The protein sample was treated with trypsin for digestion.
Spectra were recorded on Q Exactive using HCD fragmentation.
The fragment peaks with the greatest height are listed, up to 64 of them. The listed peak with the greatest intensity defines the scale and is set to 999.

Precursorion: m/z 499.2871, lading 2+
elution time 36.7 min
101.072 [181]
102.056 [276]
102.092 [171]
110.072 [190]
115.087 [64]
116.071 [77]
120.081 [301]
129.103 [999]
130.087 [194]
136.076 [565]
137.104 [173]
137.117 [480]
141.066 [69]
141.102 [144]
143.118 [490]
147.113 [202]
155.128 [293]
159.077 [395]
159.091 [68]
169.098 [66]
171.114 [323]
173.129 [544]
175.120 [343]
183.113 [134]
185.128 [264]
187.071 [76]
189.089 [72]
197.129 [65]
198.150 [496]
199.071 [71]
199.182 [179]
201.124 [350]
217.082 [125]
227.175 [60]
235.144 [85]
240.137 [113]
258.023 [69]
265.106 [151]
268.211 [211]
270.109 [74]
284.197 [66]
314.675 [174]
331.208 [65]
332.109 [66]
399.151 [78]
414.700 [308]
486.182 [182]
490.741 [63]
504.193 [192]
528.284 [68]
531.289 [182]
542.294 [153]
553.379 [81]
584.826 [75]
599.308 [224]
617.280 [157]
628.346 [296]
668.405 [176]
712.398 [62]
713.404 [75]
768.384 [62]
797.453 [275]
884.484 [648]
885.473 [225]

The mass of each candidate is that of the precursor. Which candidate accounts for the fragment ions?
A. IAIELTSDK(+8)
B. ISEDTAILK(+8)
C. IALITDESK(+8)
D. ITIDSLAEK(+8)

Option: B; peptide: ISEDTAILK(+8). Matched b and y ions: 3 for A, 8 for B, 3 for C and 2 for D.

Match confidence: 99%
Fragment matches: 102.056 is Imm-E | 137.117 is y1-H2O | 155.128 is y1 | 173.129 is a2 | 183.113 is b2-H2O | 201.124 is b2 | 268.211 is y2 | 332.109 is internal SED | 553.379 is y5 | 617.280 is b6 | 668.405 is y6 | 797.453 is y7 | 884.484 is y8